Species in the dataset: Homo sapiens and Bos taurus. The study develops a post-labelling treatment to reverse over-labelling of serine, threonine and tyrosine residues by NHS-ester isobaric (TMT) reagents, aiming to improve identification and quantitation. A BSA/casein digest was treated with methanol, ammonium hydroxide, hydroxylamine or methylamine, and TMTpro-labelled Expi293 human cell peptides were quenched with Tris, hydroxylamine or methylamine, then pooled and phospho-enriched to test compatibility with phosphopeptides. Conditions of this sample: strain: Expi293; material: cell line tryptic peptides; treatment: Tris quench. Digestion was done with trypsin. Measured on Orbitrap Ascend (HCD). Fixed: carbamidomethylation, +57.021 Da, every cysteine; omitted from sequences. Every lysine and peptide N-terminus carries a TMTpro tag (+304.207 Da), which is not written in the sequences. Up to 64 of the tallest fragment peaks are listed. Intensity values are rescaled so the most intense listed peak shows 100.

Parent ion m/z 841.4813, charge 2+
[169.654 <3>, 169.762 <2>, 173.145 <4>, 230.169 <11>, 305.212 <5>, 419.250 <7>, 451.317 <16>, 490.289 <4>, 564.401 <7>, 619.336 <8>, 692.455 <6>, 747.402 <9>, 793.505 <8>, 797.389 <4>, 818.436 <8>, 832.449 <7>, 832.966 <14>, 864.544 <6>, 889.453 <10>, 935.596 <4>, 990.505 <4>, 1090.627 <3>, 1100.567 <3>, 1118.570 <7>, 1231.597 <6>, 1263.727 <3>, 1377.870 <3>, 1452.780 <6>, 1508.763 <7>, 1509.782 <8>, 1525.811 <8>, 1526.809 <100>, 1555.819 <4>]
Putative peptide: NAEQAATQLK (firm, 99%)
Mods: only the fixed ones; Elemental formula: C60[13C]14H126N16[15N]4O23; Monoisotopic mass: 1680.9656 Da; Precursor error: -10.4 ppm; Bond coverage: 9 of 9; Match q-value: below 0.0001; From protein: Kinectin (KTN1, Q86UP2); Protein positions: 478-487; Measured neutral mass: 1680.948 Da; Residues the ladder does not order: none
Fragment annotation:
[169.654 <3> <?>, 169.762 <2> <?>, 173.145 <4> <?>, 230.169 <11> <?>, 305.212 <5> <intact tag>, 419.250 <7> <b1>, 451.317 <16> <y1>, 490.289 <4> <b2>, 564.401 <7> <y2>, 619.336 <8> <b3>, 692.455 <6> <y3>, 747.402 <9> <b4>, 793.505 <8> <y4>, 797.389 <4> <?>, 818.436 <8> <b5>, 832.449 <7> <?>, 832.966 <14> <parent-NH3++>, 864.544 <6> <y5>, 889.453 <10> <b6>, 935.596 <4> <y6>, 990.505 <4> <b7>, 1090.627 <3> <?>, 1100.567 <3> <b8-H2O>, 1118.570 <7> <b8>, 1231.597 <6> <?>, 1263.727 <3> <y9>, 1377.870 <3> <?>, 1452.780 <6> <?>, 1508.763 <7> <?>, 1509.782 <8> <?>, 1525.811 <8> <?>, 1526.809 <100> <?>, 1555.819 <4> <?>]